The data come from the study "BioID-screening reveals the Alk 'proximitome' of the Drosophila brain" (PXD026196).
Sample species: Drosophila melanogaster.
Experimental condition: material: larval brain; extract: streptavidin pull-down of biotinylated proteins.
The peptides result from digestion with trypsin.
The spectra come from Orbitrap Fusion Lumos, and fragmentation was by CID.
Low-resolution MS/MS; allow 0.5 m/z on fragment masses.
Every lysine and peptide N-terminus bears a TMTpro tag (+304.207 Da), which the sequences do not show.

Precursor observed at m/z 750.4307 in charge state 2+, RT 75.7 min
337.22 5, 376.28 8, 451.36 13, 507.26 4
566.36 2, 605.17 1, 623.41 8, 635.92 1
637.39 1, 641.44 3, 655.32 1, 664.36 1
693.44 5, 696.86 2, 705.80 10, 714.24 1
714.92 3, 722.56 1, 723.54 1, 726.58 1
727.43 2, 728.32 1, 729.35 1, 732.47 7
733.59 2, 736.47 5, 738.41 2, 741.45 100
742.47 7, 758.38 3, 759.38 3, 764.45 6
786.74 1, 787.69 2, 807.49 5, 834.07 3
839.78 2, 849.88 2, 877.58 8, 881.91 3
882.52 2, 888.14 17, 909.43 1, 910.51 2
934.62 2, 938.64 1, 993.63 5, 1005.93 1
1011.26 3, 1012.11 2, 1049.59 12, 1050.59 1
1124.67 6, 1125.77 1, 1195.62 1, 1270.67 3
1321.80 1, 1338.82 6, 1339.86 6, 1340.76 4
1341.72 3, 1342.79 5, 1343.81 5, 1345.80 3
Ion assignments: b1 (376.28); y1 (451.36); b2 (507.26); y2 (566.36); y3 (623.41); b3 (693.44); prec-H2O²⁺ (741.45); b4 (764.45); y5 (807.49); b5 (877.58); y6 (993.63); b7 (1049.59); b7+i (1050.59); y7 (1124.67); y7+i (1125.77)
Call: AMWALGDK (99%)
Chemical formula: C56[13C]14H112N12[15N]4O17S
Intensity explained: 56%
Bonds covered: 7 of 7
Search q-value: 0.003